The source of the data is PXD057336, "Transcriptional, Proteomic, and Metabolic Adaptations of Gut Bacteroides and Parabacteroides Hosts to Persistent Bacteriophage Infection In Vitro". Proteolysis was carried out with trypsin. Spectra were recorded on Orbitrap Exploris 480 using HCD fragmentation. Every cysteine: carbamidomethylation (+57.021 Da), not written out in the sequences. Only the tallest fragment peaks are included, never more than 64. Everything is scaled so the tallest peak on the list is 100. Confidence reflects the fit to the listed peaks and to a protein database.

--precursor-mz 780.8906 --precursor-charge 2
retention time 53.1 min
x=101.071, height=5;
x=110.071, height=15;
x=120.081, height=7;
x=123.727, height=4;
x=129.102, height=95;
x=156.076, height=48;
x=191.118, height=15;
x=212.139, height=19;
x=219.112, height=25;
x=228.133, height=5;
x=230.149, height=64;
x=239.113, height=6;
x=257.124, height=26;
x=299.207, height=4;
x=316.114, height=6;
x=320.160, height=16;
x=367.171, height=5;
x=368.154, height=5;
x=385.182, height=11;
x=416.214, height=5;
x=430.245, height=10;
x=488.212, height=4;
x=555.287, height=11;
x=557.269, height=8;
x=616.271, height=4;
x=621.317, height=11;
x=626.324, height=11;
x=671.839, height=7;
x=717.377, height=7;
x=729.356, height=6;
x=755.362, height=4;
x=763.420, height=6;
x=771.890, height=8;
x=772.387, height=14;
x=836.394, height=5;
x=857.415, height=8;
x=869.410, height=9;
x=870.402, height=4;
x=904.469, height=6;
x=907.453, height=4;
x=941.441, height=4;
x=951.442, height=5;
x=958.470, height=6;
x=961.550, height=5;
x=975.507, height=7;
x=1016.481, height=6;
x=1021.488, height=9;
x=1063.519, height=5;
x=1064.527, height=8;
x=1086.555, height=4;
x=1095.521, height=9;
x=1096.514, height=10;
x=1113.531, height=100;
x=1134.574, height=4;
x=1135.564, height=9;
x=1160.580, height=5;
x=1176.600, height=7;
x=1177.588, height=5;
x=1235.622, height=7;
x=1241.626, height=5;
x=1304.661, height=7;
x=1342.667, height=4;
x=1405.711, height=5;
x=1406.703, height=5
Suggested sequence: AFTKPFNEAGIQTH (confidence 99%)
Chemical formula: C71H105N19O21
Bonds covered: 12 of 13
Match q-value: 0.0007
Termini: one end was not made by the enzyme
Fragment annotation: imm Q = 101.071, imm H = 110.071, imm F = 120.081, y1 = 156.076, a2 = 191.118, int TK-H2O = 212.139, b2 = 219.112, int TK = 230.149, y2-H2O = 239.113, y2 = 257.124, b3 = 320.160, y3-H2O = 367.171, y3-NH3 = 368.154, y3 = 385.182, b4-H2O = 430.245, int PFNE = 488.212, y5 = 555.287, y10^2 = 557.269, int PFNEAG = 616.271, y11^2 = 621.317, y6 = 626.324, y12^2 = 671.839, y7 = 755.362, prec-H2O^2 = 771.890, prec-NH3^2 = 772.387, y8 = 869.410, y9 = 1016.481, b10 = 1063.519, y10-H2O = 1095.521, y10 = 1113.531, b11 = 1176.600, y11 = 1241.626, b12 = 1304.661, y12 = 1342.667, b13 = 1405.711, b13 isotope = 1406.703